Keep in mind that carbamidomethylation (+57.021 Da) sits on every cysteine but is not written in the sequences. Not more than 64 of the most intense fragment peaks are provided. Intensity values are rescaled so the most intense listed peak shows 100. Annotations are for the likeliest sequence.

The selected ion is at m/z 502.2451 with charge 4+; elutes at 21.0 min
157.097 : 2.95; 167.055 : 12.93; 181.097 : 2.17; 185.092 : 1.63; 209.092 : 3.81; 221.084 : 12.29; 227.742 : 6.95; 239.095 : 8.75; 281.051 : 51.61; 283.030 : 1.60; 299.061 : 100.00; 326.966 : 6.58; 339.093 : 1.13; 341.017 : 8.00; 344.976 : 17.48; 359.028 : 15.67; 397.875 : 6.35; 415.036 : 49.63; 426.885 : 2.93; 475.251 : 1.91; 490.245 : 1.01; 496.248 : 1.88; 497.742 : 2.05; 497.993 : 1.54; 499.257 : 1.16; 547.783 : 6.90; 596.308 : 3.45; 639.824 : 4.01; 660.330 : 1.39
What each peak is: p-H2O++++ 497.742; p-NH3++++ 497.993
Top hit: QWQEHVQQEEQQRPR 60%; alternatively something unlisted 40%
Precursor neutral mass: 2004.951 Da

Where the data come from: Digestion enzyme: trypsin. Fragmentation: HCD.